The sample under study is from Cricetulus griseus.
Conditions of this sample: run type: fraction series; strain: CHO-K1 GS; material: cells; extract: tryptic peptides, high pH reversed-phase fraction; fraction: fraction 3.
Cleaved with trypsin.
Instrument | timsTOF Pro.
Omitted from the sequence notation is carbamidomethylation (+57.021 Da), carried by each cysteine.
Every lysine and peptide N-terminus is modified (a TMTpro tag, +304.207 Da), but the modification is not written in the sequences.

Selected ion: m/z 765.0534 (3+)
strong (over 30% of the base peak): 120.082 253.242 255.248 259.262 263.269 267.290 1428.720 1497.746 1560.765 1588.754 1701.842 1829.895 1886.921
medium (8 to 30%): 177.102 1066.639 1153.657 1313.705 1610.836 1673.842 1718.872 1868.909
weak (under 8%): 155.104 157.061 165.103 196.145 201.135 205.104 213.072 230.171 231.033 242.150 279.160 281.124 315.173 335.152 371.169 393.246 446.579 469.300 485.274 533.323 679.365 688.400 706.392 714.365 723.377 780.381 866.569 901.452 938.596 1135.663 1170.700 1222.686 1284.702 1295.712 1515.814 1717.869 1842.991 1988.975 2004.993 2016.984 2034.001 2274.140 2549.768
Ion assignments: 866.569 (b2 +KE) | 469.300 (b3^2 +A) | 1066.639 (b4 +E) | 1153.657 (b5 +S) | 1313.705 (b6 +C) | 1428.720 (b7 +D) | 1588.754 (b8 +C) | 1701.842 (b9 +L) | 1829.895 (b10 +Q) | 1886.921 (b11 +G) | 2034.001 (b12 +F) | 242.150 (y2-18) | 1135.663 (b5-18) | 1868.909 (b11-18) | 2016.984 (b12-17) | 1560.765 (a8) | 1673.842 (a9) | 120.082 (immonium F)
What it could be:
* KEAESCDCLQGFQL (confident)
Modifications: only the fixed ones | Theoretical neutral mass: 2292.1375 Da | Bonds covered: 11 of 13 | Peptide ends: one end was not made by the enzyme | Residues the ladder does not order: K1-E2, Q13-L14